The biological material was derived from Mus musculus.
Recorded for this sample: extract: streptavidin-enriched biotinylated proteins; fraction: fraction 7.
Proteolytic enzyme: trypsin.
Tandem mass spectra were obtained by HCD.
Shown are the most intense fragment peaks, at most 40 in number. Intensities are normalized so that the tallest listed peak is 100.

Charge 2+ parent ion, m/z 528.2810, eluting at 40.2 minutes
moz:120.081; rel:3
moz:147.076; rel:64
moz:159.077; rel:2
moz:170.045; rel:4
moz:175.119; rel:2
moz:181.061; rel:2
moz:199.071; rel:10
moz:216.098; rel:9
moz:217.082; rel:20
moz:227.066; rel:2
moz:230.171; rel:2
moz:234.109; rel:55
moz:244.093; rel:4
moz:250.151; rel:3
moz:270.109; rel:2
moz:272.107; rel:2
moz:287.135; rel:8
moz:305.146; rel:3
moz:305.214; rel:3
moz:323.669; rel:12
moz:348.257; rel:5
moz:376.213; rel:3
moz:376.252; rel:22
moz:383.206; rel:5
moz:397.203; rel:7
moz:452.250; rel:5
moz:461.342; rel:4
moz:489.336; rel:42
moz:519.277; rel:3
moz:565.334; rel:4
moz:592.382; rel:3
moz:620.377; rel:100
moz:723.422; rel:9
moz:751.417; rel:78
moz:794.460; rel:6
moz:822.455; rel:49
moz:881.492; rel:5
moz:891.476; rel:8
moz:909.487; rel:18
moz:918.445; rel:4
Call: [TMTpro]-AIMMASQ
Chance of being right: 99%
Other possibilities: n/a
Formula: C38[13C]7H79N9[15N]2O13S2
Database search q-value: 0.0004
Taxon: Mus musculus
Peptide ends: one end was not made by the enzyme
Ion assignments: 147.076 is y1+ +Q; 234.109 is y2+ +S; 305.146 is y3+ +A; 376.252 is b1+ +[TMTpro]-A; 489.336 is b2+ +I; 620.377 is b3+ +M; 751.417 is b4+ +M; 822.455 is b5+ +A; 909.487 is b6+ +S; 216.098 is y2-H2O+; 217.082 is y2-NH3+; 287.135 is y3-H2O+; 891.476 is b6-H2O+; 348.257 is a1+; 461.342 is a2+; 592.382 is a3+; 723.422 is a4+; 794.460 is a5+; 881.492 is a6+; 519.277 is p-H2O++; 159.077 is internal-AS; 305.214 is cleaved tag